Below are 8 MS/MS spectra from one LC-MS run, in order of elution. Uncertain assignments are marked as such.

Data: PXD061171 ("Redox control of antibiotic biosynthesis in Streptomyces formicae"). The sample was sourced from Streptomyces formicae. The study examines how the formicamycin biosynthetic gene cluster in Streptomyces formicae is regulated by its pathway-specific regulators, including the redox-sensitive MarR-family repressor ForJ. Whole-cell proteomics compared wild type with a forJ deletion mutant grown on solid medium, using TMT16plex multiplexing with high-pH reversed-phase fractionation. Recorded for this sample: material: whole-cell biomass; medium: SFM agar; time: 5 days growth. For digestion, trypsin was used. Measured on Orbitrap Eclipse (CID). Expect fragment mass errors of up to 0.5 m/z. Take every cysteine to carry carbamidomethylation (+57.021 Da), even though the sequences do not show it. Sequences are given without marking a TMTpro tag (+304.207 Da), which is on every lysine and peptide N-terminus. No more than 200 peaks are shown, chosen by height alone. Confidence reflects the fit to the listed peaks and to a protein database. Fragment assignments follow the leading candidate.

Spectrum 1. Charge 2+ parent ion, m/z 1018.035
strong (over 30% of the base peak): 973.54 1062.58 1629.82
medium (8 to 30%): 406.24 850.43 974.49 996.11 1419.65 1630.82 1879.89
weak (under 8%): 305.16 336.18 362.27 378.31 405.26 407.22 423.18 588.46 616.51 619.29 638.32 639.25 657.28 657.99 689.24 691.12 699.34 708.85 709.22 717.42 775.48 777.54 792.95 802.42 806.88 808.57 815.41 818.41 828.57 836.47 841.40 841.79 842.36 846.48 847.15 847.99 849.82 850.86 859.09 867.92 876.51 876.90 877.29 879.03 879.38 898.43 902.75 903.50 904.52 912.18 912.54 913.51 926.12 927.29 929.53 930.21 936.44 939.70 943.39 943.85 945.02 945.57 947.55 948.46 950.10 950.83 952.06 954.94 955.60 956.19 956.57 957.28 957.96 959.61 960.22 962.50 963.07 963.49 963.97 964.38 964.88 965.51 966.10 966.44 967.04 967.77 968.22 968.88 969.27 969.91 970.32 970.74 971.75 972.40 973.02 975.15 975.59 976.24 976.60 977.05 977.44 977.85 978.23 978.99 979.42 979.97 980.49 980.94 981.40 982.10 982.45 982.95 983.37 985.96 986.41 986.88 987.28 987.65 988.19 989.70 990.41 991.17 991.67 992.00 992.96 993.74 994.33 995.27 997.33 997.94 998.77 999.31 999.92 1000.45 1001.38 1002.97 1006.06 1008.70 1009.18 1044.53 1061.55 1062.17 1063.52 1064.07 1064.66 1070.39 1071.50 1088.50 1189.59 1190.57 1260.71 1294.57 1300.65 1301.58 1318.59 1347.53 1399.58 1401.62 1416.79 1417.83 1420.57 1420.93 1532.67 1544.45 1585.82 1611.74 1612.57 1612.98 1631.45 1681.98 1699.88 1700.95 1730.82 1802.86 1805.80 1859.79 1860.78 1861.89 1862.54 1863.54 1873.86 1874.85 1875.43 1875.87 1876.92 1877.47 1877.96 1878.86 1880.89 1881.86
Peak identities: b1 406.24, b1 M+1 407.22, b3 616.51, y6 619.29, b5 846.48, b13^2 850.43, b6 947.55, b6 M+1 948.46, y9-H2O 955.60, y9 973.54, y9 M+1 974.49, b15^2 980.49, b7-H2O 1044.53, b7 1062.58, b7 M+1 1063.52, y10 1088.50, y11 1189.59, y11 M+1 1190.57, y12 1318.59, b10 1416.79, b10 M+1 1417.83, y13 1419.65, y13 M+1 1420.57, y15 1629.82, y15 M+1 1630.82
Ranking:
- TPITETDPTRPVSPYG [firm]
Matched intensity: 59%
Cleavage: one end was not made by the enzyme

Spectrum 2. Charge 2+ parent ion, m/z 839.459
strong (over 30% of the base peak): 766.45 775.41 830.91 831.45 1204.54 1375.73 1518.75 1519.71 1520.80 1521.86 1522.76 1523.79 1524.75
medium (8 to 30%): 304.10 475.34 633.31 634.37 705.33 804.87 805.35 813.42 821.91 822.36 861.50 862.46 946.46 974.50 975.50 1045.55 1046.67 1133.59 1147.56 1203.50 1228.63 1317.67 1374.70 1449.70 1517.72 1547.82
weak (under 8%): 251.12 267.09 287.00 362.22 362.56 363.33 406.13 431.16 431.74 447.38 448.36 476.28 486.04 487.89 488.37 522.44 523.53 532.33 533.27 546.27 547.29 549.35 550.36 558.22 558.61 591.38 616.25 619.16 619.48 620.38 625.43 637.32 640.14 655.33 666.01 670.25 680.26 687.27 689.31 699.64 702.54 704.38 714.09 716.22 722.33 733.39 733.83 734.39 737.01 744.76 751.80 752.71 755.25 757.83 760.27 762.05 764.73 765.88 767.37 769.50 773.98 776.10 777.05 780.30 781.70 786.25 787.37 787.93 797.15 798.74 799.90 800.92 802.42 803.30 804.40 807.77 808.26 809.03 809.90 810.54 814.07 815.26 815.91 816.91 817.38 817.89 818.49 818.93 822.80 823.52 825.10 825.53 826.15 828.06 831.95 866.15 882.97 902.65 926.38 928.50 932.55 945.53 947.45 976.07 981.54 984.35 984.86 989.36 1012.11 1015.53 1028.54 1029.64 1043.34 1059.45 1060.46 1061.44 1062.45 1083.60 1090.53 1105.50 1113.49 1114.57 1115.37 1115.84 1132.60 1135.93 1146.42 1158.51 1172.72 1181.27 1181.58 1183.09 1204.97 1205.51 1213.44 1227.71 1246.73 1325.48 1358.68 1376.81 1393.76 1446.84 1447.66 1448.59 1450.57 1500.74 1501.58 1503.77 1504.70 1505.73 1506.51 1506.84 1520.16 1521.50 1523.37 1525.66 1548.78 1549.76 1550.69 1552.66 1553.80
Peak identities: y2 304.10, b1 362.22, a2 447.38, b2 475.34, b2 M+1 476.28, b3 532.33, y4 546.27, a4 591.38, y5-NH3 616.25, y5 633.31, y6 704.38, a5 705.33, b5 733.39, y7 817.38, b6 861.50, y8 945.53, b7 974.50, b8-NH3 1028.54, b8-NH3 M+1 1029.64, b8 1045.55, y9 1059.45, b9-H2O 1114.57, b9 1132.60, y11 1203.50, b10-H2O 1227.71, b10-NH3 1228.63, b11 1374.70
Ranking:
- GLGSNQIASLERE [good]
Matched intensity: 14%
Cleavage: one end was not made by the enzyme

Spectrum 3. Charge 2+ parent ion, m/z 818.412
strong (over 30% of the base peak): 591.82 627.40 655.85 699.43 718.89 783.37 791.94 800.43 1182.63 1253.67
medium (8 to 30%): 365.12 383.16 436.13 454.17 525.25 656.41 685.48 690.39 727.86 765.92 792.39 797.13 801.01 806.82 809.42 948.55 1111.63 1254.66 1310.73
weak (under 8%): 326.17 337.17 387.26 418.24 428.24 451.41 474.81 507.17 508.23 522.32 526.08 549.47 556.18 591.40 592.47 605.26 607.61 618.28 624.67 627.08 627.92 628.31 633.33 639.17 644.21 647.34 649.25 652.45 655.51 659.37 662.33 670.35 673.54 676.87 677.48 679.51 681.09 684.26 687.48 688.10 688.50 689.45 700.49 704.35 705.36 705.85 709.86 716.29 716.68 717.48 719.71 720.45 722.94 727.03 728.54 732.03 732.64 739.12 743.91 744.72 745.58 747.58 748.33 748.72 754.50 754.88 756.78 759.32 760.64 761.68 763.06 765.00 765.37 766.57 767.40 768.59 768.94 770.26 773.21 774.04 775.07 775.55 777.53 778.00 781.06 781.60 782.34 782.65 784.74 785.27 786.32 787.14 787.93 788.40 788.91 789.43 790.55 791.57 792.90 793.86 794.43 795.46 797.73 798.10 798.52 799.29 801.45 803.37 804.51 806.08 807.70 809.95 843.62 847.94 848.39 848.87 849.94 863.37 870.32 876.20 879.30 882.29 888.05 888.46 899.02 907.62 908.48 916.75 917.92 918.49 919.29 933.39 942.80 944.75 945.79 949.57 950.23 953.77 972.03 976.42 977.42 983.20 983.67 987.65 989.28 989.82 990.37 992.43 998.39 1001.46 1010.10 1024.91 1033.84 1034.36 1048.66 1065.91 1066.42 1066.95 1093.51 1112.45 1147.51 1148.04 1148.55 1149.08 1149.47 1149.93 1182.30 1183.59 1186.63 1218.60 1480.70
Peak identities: y3 326.17, y4-H2O 365.12, y4 383.16, b1 418.24, y5-H2O 436.13, y5 454.17, y6-H2O 507.17, y6-H2O M+1 508.23, y6 525.25, y6 M+1 526.08, b3 647.34, y8-H2O 799.29, parent-H2O^2 809.42, y9 888.46, b6 948.55, b6 M+1 949.57, b7 1111.63, b7 M+1 1112.45, b8 1182.63, b8 M+1 1183.59, y12 1218.60, b9 1253.67, b9 M+1 1254.66, b10 1310.73
Ranking:
- LTQTAEYAAGSGY [firm]
Matched intensity: 23%
Cleavage: one end was not made by the enzyme

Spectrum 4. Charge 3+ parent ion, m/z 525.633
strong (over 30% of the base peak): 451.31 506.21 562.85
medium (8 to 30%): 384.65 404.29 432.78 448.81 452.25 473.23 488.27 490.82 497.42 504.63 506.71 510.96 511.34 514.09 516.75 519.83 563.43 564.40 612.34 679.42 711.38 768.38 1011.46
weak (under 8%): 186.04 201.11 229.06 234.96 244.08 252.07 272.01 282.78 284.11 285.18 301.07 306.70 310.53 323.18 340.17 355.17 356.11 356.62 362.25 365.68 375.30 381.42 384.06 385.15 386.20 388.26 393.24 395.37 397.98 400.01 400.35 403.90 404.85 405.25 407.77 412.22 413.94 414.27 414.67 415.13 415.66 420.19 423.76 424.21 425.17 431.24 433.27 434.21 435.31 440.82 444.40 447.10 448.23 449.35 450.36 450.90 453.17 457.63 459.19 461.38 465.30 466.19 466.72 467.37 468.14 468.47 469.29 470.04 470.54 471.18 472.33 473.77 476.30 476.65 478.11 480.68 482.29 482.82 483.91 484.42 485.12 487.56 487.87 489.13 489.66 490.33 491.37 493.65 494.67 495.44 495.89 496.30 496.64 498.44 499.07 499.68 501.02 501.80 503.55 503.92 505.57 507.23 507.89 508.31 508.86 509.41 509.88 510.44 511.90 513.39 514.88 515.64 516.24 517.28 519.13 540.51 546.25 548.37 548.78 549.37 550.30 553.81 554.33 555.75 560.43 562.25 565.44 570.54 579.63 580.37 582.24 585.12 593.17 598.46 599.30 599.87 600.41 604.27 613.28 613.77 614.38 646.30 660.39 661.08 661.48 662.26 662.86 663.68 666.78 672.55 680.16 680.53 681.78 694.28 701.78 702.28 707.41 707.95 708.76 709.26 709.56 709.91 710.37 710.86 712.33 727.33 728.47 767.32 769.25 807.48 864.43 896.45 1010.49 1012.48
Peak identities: b4^2 384.65, y4^2 404.29, y5^2 432.78, b5^2 448.81, y1 451.31, y6^2 482.29, b6-H2O^2 497.42, b6^2 506.21, parent-H2O^3 519.83, y2 564.40, y2 M+1 565.44, b2 612.34, b2 M+1 613.28, y3 679.42, b3 711.38, b3 M+1 712.33, b4 768.38, b4 M+1 769.25, b5 896.45, b6 1011.46, b6 M+1 1012.48
Ranking:
- FCVGQDLK [firm]
Matched intensity: 37%
Cleavage: one end was not made by the enzyme

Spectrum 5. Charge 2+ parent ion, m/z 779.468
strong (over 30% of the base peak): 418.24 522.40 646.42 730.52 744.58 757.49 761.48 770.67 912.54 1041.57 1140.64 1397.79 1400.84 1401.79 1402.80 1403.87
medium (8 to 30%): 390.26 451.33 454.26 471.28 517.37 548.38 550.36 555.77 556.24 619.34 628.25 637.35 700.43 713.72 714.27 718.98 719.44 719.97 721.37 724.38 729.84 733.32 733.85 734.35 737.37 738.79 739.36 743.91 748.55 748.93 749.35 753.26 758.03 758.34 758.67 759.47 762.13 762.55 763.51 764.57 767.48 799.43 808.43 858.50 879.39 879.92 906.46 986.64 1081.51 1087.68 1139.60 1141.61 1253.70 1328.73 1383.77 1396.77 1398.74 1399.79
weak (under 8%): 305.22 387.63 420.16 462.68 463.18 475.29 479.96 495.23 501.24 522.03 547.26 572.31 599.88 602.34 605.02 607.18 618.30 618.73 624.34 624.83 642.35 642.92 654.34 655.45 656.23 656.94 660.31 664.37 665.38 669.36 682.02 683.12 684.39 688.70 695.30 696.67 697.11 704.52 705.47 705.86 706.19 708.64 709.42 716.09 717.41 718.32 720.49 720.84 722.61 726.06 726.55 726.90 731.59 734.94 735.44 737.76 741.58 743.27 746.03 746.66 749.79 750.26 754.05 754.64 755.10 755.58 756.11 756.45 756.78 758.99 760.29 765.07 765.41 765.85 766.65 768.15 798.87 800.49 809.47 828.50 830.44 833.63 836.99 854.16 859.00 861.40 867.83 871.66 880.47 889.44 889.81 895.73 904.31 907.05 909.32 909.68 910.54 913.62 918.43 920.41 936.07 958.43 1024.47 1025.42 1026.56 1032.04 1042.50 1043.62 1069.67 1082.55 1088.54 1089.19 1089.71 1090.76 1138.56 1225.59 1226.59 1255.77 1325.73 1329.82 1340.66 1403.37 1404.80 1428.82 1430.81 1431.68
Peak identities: a1 390.26, b1 418.24, y4-NH3 454.26, y4 471.28, b2 517.37, y5 572.31, b3 646.42, y6 700.43, b4-H2O 741.58, b4 759.47, b4 M+1 760.29, parent-H2O^2 770.67, y7 799.43, y7 M+1 800.49, b5 858.50, y8 912.54, y8 M+1 913.62, b6 986.64, y9 1041.57, y9 M+1 1042.50, b7-H2O 1069.67, b7 1087.68, b7 M+1 1088.54, y10 1140.64, y10 M+1 1141.61, b9 1255.77, b10 1383.77
Ranking:
- LVELVQTPAQR [firm]
Matched intensity: 25%
Cleavage: one end was not made by the enzyme

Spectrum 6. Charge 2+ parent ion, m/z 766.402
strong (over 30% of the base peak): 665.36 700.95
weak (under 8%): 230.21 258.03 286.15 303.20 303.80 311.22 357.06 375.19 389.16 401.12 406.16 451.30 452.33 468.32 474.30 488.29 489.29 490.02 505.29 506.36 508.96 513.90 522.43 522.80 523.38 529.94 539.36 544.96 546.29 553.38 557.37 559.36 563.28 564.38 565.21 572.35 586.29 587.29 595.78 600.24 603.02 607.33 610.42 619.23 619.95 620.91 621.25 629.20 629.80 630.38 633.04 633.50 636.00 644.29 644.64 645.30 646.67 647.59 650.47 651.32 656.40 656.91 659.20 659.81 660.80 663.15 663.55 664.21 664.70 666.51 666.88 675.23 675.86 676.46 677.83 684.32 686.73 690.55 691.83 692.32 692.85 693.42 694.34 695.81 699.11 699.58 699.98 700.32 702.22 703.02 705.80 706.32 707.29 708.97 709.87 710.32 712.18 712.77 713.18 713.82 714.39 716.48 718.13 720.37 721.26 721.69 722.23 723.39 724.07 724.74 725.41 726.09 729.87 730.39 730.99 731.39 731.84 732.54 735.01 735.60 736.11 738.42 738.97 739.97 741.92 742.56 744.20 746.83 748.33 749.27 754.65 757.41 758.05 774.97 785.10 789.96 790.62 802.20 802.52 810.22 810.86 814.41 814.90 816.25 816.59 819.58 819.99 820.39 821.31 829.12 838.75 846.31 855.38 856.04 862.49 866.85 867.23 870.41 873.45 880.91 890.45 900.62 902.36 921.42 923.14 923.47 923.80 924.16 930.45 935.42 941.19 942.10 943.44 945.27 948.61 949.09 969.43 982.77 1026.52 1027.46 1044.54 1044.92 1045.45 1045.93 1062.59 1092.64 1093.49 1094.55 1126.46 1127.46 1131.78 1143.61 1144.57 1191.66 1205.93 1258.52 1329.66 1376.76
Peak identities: b6 1044.54, b7 1143.61, b7 M+1 1144.57
Ranking:
- TFYDNVVDAAL [fair]

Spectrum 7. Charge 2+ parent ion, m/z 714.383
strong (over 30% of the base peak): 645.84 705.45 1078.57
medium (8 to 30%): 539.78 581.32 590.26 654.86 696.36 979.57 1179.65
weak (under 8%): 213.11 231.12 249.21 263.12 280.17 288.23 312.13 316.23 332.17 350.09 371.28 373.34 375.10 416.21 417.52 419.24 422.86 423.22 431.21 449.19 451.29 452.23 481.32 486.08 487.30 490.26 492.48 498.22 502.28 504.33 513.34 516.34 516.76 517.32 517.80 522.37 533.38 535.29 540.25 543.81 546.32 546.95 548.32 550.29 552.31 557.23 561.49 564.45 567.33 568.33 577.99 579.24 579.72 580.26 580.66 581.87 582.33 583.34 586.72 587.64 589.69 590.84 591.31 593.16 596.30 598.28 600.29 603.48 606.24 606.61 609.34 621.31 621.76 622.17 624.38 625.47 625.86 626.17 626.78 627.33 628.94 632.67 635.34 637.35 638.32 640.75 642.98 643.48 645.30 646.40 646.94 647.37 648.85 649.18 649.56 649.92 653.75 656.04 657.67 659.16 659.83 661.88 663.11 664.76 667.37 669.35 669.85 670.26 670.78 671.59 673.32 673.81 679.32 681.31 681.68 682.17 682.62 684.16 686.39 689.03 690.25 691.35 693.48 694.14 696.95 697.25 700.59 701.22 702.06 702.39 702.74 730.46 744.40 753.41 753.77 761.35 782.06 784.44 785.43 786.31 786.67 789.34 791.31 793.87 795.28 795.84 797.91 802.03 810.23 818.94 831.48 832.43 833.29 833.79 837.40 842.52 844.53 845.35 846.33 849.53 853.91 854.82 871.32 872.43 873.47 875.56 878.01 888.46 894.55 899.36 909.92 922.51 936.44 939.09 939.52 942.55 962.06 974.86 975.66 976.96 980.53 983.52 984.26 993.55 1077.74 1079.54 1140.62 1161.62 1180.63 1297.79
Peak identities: y2-H2O 231.12, y3-H2O 332.17, y3 350.09, y4 449.19, b3 646.40, parent-H2O^2 705.45, b5 832.43, b5 M+1 833.29, b6 979.57, b6 M+1 980.53, b7 1078.57, b7 M+1 1079.54, b8 1179.65, b8 M+1 1180.63
Ranking:
- LDLDAFVTET [firm]
Matched intensity: 35%
Cleavage: one end was not made by the enzyme

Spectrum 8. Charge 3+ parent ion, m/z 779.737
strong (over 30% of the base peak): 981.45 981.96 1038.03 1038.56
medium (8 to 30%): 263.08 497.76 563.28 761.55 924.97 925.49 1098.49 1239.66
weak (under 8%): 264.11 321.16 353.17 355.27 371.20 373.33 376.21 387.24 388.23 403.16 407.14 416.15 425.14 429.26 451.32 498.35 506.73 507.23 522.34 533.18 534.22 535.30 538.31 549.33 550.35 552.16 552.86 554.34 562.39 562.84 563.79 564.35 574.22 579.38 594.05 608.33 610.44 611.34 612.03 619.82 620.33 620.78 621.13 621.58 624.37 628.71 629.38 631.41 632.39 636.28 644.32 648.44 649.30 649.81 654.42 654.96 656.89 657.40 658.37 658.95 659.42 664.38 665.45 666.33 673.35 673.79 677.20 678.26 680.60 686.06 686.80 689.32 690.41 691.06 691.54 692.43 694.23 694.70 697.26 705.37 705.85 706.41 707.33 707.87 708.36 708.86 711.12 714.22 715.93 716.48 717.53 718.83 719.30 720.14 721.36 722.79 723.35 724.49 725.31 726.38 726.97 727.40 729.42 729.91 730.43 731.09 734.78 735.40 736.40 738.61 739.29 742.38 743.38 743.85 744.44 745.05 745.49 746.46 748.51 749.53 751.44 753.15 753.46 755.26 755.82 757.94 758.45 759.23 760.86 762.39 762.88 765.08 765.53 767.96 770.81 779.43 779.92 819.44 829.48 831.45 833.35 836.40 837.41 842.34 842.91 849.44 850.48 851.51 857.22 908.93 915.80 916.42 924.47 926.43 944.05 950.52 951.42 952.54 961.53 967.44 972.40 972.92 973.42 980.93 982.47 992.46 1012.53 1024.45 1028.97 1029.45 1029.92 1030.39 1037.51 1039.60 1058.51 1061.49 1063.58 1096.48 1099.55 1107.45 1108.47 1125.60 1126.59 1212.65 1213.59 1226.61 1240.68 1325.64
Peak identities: y2 263.08, y3 376.21, b7-H2O^2 497.76, b3 562.39, b8^2 563.28, b9^2 620.33, b5-H2O 730.43, b5 748.51, b6-H2O 831.45, b6 849.44, b6 M+1 850.48, b14^2 924.97, b15^2 981.45, b7 1012.53, b16^2 1038.03, y9 1098.49, y9 M+1 1099.55, b8 1125.60, b8 M+1 1126.59, y10 1212.65, y10 M+1 1213.59, b9 1239.66, b9 M+1 1240.68, y11 1325.64
Ranking:
- TGVEGTYLNPDSYFLLPF [good]
Matched intensity: 40%
Cleavage: one end was not made by the enzyme